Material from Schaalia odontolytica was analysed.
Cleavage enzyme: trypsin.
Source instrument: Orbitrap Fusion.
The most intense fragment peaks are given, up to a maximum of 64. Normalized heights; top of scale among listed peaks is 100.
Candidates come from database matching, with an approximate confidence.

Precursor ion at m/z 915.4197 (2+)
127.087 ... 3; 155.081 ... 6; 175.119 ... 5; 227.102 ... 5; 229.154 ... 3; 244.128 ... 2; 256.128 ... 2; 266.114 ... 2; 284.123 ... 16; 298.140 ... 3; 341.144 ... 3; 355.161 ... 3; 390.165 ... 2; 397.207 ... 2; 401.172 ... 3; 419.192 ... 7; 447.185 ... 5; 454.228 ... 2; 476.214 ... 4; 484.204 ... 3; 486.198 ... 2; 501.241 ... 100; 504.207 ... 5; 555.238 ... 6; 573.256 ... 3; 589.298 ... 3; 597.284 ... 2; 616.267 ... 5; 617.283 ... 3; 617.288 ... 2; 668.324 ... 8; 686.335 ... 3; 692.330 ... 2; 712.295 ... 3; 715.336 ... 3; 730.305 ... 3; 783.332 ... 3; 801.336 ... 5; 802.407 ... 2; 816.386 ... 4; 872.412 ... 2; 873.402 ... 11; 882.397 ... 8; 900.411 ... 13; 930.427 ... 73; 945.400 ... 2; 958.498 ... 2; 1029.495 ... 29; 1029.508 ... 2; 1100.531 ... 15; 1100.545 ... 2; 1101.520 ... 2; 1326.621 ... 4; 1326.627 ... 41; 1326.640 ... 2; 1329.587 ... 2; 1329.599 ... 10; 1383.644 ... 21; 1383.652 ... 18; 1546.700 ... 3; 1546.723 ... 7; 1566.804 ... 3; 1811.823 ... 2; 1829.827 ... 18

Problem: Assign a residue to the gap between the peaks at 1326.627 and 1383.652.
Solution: Between the peaks lies a gap of 57.025, matching glycine (G), for which the residue mass is 57.021.

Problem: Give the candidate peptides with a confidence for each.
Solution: {"GPEYGPEAVGGTVDPGGDR": "99%"}

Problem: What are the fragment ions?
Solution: a2 127.09, b2 155.08, y1 175.12, PE internal 227.10, a3 256.13, b3-H2O 266.11, b3 284.12, PEA internal 298.14, GPEA internal 355.16, PEY internal 390.17, PEAV internal 397.21, a4 419.19, b4 447.19, PEAVG internal 454.23, a5 476.21, b5-H2O 486.20, y5 501.24, b5 504.21, y6 616.27, y15^2 692.33, b7-H2O 712.30, y7 715.34, b7 730.31, b8-H2O 783.33, b8 801.34, y8 816.39, a9 872.41, y9 873.40, b9-H2O 882.40, b9 900.41, y10 930.43, y11 1029.50, y12 1100.53, y14 1326.63, b14 1329.60, y15 1383.65, y16 1546.72, precursor 1829.83

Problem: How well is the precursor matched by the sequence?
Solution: From the calculated m/z, 915.4187, an error of +1.1 ppm follows.